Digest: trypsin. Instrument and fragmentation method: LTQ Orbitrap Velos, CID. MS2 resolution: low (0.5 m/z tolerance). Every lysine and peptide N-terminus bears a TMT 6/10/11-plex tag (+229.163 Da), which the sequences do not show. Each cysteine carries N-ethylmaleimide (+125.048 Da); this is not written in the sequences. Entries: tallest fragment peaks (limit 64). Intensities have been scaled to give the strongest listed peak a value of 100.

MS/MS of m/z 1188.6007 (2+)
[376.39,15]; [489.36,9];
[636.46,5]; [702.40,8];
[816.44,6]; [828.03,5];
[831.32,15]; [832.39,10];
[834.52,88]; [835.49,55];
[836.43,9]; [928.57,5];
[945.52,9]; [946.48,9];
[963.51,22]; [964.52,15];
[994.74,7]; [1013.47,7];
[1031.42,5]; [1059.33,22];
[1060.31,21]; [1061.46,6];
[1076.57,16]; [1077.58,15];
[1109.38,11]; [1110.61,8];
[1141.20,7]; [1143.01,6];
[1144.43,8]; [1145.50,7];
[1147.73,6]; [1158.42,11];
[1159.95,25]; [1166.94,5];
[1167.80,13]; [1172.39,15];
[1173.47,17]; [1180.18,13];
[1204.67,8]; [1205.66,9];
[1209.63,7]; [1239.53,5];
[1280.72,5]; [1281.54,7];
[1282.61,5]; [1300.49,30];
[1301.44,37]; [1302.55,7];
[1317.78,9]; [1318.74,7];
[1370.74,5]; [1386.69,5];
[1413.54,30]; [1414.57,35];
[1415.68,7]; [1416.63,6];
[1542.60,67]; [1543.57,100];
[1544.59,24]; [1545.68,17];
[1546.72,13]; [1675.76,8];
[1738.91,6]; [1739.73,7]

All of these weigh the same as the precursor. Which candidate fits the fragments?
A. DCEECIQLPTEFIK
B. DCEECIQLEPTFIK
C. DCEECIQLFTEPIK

B. Matched b and y ions: 14 for A, 16 for B and 14 for C.

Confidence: high, 99%
Identified fragments: {"y1": 376.39, "y2": 489.36, "y3": 636.46, "b3": 702.40, "y5-H2O": 816.44, "b4": 831.32, "b4 M+1": 832.39, "y5": 834.52, "y5 M+1": 835.49, "y6-H2O": 945.52, "y6-NH3": 946.48, "y6": 963.51, "y6 M+1": 964.52, "a5": 1031.42, "b5": 1059.33, "y7": 1076.57, "a6": 1144.43, "b6": 1172.39, "y8": 1204.67, "b7": 1300.49, "y9": 1317.78, "y9 M+1": 1318.74, "b8": 1413.54, "b9": 1542.60}